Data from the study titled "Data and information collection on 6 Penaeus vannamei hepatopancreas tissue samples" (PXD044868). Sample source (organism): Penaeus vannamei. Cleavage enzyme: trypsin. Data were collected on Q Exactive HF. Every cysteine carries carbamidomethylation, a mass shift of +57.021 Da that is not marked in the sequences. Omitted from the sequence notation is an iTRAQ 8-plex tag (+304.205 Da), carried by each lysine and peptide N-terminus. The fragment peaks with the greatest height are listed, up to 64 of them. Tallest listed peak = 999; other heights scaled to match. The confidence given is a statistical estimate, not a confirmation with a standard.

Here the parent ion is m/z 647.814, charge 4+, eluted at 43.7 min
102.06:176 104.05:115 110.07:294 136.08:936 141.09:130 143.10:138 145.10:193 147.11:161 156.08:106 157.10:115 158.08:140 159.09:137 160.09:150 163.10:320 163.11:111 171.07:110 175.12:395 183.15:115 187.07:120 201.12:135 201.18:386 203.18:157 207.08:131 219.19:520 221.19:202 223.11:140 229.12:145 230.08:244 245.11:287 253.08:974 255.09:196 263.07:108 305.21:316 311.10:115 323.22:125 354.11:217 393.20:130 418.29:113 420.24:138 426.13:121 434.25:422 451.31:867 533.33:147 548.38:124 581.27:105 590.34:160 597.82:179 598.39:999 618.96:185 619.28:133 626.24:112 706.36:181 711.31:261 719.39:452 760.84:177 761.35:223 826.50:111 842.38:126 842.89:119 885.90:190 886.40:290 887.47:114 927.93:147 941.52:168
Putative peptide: EVGEVSYVEMFNDENNRPR 99%
Mods: only the fixed ones | Chemical formula: C103[13C]7H170N31[15N]O38S | Calculated mass: 2587.2280 Da | Explained intensity: 30% | From protein: Putative heterogeneous nuclear ribonucleoprotein M-like isoform X1 (C7M84_020317, A0A3R7SHU0) | Protein positions: 90-108 | Taxon: Penaeus vannamei | Neutral mass: 2587.227 Da | Order not fixed by the main ion series: E9-M10, F11-D13, E14-P18
Fragment ions:
102.06 176 imm. E
104.05 115 imm. M
110.07 294 ?
136.08 936 imm. Y
141.09 130 ?
143.10 138 ?
145.10 193 ?
147.11 161 ?
156.08 106 ?
157.10 115 ?
158.08 140 ?
159.09 137 ?
160.09 150 ?
163.10 320 ?
163.11 111 ?
171.07 110 ?
175.12 395 y1
183.15 115 ?
187.07 120 ?
201.12 135 ?
201.18 386 ?
203.18 157 ?
207.08 131 ?
219.19 520 ?
221.19 202 ?
223.11 140 ?
229.12 145 ?
230.08 244 ?
245.11 287 ?
253.08 974 ?
255.09 196 ?
263.07 108 ?
305.21 316 ?
311.10 115 ?
323.22 125 ?
354.11 217 ?
393.20 130 y6^2
418.29 113 ?
420.24 138 ?
426.13 121 ?
434.25 422 b1
451.31 867 ?
533.33 147 b2
548.38 124 ?
581.27 105 y9^2
590.34 160 b3
597.82 179 ?
598.39 999 ?
618.96 185 ?
619.28 133 ?
626.24 112 ?
706.36 181 ?
711.31 261 y11^2
719.39 452 b4
760.84 177 y12^2
761.35 223 y12^2+i
826.50 111 ?
842.38 126 y13^2
842.89 119 ?
885.90 190 y14^2
886.40 290 y14^2+i
887.47 114 b6-H2O
927.93 147 ?
941.52 168 ?